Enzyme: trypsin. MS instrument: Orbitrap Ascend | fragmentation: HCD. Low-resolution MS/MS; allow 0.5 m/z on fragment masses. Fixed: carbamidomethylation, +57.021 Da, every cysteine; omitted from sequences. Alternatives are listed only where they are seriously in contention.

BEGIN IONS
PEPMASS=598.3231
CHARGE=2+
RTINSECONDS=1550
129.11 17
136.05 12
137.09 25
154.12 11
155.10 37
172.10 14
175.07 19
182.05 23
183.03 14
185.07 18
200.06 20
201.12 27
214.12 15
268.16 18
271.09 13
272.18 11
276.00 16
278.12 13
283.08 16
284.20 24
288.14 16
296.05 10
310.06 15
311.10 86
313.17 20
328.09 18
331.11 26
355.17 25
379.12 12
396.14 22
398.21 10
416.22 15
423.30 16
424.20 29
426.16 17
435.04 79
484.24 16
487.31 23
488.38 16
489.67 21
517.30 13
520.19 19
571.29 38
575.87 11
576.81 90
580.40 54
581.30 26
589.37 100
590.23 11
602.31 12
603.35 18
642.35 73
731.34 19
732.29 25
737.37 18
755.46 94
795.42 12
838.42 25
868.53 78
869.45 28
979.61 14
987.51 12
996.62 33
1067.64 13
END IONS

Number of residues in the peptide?
Residue count: 11.

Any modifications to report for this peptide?
Yes. Present: a heavy SILAC label on K11.

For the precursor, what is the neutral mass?
The value is 1194.632 Da, the product of (m/z − 1.00728) and 2.

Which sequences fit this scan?
QAQILASEAEK[Label:13C(6)15N(2)] 99%

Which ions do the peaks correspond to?
  137.09 y1-H2O
  155.10 y1
  172.10 a2
  182.05 b2-H2O
  200.06 b2
  284.20 y2
  311.10 b3-NH3
  328.09 b3
  355.17 y3
  423.30 b4-H2O
  424.20 b4-NH3
  435.04 y8++
  484.24 y4
  571.29 y5
  589.37 parent-H2O++
  642.35 y6
  755.46 y7
  868.53 y8
  869.45 y8 isotope
  996.62 y9
  1067.64 y10